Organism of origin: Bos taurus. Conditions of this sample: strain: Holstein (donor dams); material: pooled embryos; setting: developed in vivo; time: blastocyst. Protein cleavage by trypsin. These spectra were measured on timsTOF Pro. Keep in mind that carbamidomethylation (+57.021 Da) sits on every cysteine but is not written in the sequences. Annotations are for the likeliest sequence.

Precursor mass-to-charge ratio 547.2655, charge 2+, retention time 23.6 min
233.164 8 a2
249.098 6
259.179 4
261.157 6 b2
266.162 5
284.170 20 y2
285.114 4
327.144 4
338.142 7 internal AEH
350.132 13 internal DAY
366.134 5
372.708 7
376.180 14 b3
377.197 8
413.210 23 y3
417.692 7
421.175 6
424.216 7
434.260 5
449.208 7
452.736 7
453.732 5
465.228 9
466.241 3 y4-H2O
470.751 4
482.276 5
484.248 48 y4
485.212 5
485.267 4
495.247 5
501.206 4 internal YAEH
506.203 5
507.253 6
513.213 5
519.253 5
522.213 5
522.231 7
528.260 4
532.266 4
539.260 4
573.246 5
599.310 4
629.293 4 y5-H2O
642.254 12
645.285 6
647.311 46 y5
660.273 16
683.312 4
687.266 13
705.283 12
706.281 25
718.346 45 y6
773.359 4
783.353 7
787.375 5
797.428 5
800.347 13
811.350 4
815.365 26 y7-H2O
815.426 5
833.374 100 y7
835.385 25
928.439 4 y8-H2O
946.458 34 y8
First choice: FLDAYAEHK [0.99]
Formula: C51H72N12O15 | Matched intensity: 55% | Backbone bonds with an ion: 7 of 8 | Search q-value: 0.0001 | Source protein: Lysosomal acid glucosylceramidase (GBA1, Q2KHZ8) | Protein's organism: Bos taurus | Order taken from the database: H8-K9